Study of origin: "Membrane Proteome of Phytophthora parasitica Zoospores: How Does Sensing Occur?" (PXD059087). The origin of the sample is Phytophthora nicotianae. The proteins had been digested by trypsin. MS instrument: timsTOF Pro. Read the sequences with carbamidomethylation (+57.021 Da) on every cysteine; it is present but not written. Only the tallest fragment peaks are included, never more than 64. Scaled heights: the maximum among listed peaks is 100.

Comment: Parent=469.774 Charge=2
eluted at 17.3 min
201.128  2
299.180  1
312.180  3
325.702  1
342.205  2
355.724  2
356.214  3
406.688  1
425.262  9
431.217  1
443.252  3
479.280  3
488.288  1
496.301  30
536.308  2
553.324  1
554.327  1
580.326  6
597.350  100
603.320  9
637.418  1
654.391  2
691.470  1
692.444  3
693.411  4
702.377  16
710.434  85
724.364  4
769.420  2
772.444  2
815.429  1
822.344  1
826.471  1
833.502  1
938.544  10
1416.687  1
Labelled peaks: y2 +HR 312.180 | y3 +I 425.262 | y4 +A 496.301 | y5 +T 597.350 | y5^2+ 299.180 | y6 +I 710.434 | y6^2+ 355.724 | b3 +DII 342.205 | b4 +T 443.252 | y4-NH3 479.280 | y5-NH3 580.326 | y6-NH3 693.411 | p 938.544
Candidate peptides:
#1 DIITAIHR - 99%
Modified residues: none; Formula: C41H71N13O12; Calculated mass: 937.5345 Da; Explained intensity: 81%; Precursor neutral mass: 937.533 Da